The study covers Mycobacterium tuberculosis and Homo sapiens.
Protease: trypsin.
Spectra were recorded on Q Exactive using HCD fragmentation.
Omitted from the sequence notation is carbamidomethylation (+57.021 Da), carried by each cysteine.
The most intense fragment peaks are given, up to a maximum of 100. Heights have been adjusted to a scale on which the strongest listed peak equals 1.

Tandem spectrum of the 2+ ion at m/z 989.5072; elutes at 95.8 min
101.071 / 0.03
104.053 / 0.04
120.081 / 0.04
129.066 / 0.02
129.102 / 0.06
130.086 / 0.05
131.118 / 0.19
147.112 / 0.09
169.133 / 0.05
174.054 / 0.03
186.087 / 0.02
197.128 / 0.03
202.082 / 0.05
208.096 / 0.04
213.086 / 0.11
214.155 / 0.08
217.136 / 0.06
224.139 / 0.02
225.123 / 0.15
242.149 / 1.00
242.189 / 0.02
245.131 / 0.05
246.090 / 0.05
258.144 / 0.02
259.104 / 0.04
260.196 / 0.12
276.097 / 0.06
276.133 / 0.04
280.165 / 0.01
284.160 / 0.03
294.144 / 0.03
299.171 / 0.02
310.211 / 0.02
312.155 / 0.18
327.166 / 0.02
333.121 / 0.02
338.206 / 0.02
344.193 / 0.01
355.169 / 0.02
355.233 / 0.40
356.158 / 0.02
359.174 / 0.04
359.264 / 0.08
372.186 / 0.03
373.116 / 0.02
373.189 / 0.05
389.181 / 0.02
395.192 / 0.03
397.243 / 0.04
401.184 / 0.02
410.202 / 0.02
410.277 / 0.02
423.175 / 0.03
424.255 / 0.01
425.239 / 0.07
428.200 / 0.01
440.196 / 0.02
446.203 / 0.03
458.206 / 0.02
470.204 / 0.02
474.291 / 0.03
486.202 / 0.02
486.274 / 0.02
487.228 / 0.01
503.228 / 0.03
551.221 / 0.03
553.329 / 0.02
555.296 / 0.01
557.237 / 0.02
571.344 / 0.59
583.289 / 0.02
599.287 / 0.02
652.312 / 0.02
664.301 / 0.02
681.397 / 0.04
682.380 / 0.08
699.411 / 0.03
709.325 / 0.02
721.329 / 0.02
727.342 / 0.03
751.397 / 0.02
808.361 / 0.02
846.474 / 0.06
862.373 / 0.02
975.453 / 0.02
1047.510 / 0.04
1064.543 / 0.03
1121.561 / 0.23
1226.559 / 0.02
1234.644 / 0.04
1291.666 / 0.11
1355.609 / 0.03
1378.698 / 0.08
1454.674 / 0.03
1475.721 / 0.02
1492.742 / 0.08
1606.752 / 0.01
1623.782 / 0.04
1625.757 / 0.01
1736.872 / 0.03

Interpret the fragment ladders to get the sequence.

The precursor ion (m/z 989.5072, charge 2+) has a neutral mass of 1977.000 Da.

From the C-terminus, the y series, with water plus one proton (19.018) as its origin:
y1 147.112: +128.094 = K
y2 260.196: +113.084 = L/I
y3 359.264: +99.068 = V
y4 474.291: +115.027 = D
y5 571.344: +97.053 = P
y7 846.474: +275.130 = a gap, perhaps F + Q, or K + M(+15.99)
y ion 1064.543: +218.069 = a gap, perhaps A + M(+15.99), or M + S
y ion 1121.561: +57.018 = G
y ion 1234.644: +113.083 = L/I
y ion 1291.666: +57.022 = G
y ion 1378.698: +87.032 = S
y ion 1492.742: +114.044 = N
y ion 1623.782: +131.040 = M
y ion 1736.872: +113.090 = L/I
MH+ exceeds the last y ion by 241.14, corresponding to a gap, perhaps L/I + Q

Series: b; read from: N-terminus; start: a proton (1.007):
b2 242.149: +241.142 = a gap, perhaps L/I + Q
b3 355.233: +113.084 = L/I
b4 486.274: +131.041 = M

These singly charged ions give only part of the sequence: [gap 241.142]LMNSGLG[gap 218.069][gap 275.130]PDVLK. Mass does not tell L from I, so L stands for either.

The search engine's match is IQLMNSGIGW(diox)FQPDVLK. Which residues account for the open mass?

- IQ: calculated 241.143, observed 241.142
- W(diox): calculated 218.069, observed 218.069
- FQ: calculated 275.127, observed 275.130
The whole peptide comes to 1977.003 Da, against 1977.000 measured.

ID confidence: 90%
Fragment ions:
101.071 immonium Q
104.053 immonium M
120.081 immonium F
129.102 y1-H2O
130.086 y1-NH3
147.112 y1
202.082 internal-NS
213.086 internal-PD
214.155 a2
217.136 internal-LM-CO
224.139 b2-H2O
225.123 b2-NH3
242.149 b2
245.131 internal-LM
246.090 internal-MN
258.144 internal-SGI
259.104 internal-NSG
260.196 y2
276.097 internal-GW(diox)
276.133 internal-FQ
312.155 internal-PDV
333.121 internal-MNS
338.206 b3-NH3
355.233 b3
359.174 internal-LMN
359.264 y3
372.186 internal-NSGI
373.189 internal-QLM
389.181 internal-IGW(diox)
425.239 internal-PDVL
446.203 internal-LMNS
474.291 y4
486.274 b4
551.221 internal-GW(diox)FQ
553.329 y5-H2O
571.344 y5
583.289 b5-NH3
681.397 y6-H2O
682.380 y6-NH3
727.342 b7-NH3
846.474 y7
1047.510 y8-NH3
1064.543 y8
1121.561 y9
1234.644 y10
1291.666 y11
1378.698 y12
1475.721 y13-NH3
1492.742 y13
1606.752 y14-NH3
1623.782 y14
1736.872 y15